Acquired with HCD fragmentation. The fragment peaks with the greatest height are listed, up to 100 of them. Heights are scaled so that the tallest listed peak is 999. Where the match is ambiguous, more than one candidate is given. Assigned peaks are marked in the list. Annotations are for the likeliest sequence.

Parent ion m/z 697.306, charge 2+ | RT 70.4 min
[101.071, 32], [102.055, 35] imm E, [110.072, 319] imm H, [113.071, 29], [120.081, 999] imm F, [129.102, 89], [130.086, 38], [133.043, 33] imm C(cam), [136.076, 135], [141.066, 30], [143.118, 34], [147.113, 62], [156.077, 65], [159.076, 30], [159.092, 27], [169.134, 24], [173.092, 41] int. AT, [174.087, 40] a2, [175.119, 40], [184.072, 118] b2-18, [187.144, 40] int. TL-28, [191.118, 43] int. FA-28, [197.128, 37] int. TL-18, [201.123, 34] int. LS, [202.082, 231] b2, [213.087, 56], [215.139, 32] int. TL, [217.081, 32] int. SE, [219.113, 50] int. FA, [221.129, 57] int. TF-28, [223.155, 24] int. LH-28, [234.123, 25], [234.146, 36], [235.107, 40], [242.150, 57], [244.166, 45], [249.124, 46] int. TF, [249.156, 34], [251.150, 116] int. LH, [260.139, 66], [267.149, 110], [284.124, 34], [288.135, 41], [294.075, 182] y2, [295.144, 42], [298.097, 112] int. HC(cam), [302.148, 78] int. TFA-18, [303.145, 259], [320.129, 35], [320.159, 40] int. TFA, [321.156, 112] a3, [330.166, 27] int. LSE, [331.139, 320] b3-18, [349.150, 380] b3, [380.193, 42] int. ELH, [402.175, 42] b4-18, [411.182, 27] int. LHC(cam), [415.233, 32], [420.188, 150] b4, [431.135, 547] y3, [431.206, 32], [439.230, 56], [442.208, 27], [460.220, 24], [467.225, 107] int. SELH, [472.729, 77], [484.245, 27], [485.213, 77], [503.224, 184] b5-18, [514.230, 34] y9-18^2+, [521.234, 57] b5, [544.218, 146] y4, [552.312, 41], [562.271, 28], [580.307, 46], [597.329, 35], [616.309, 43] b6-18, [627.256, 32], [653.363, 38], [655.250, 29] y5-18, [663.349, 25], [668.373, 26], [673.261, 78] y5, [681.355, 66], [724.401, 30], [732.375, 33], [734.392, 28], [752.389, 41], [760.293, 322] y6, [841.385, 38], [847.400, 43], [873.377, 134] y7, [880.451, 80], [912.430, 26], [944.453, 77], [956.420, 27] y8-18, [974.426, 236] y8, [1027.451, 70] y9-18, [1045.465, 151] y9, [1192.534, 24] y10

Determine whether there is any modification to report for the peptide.
Yes. Reportable: carbamylation on the N-terminus and carbamidomethylation on C11.

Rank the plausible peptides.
{"(carb)-GTFATLSELHC(cam)D": "99%"}

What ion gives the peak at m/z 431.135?
m/z 431.135, ion y3, the last 3 residues (HCD), charge 1+.

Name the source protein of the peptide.
Hemoglobin subunit beta (HBB, P68871), residues 84 to 95.

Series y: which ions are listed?
y2, y3, y4, y5, y6, y7, y8, y9 and y10.